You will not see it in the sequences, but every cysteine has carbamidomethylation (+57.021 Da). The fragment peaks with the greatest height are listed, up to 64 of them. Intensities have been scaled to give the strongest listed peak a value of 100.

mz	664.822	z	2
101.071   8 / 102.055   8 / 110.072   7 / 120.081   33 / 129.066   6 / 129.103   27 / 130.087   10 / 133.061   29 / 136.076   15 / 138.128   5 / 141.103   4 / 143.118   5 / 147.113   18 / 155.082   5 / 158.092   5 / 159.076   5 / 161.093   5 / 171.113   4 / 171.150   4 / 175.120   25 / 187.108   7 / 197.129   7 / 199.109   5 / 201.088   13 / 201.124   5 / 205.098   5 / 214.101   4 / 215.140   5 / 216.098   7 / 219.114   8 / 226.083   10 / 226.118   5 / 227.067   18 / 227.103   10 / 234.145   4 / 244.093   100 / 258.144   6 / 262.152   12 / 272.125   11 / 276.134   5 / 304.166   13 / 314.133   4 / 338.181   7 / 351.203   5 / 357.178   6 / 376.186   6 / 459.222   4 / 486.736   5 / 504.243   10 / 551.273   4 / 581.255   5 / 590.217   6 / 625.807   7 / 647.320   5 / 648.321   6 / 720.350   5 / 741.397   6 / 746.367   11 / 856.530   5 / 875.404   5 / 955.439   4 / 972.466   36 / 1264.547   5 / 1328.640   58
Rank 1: DQIPELENNEK
Match confidence: high, 99%
Next best: none found
Mods: none
Calculated mass: 1327.6256 Da
Bonds covered: 6 of 10
Peak annotations:
m/z 101.071: immonium Q
m/z 102.055: immonium E
m/z 129.103: y1-H2O
m/z 130.087: y1-NH3
m/z 147.113: y1
m/z 216.098: a2
m/z 226.083: b2-H2O
m/z 227.067: b2-NH3
m/z 244.093: b2
m/z 258.144: y2-H2O
m/z 357.178: b3
m/z 486.736: y8^2
m/z 504.243: y4
m/z 746.367: y6
m/z 875.404: y7
m/z 955.439: y8-NH3
m/z 972.466: y8
m/z 1328.640: p

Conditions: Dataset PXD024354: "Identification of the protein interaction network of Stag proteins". organism=Homo sapiens. The study maps chromatin-bound STAG1 (SA1) interaction partners in HCT116 cells with and without acute auxin-induced RAD21 (cohesin) degradation. SA1 immunoprecipitations from untreated, auxin-treated, control siRNA and SA1 siRNA cells, plus IgG mock pulldowns, were compared by label-free quantification in three biological replicates. Proteolytic enzyme: trypsin. The instrument used was Q Exactive. The peak lists were processed by MaxQuant, which moves fragments of known charge to their 1+ m/z.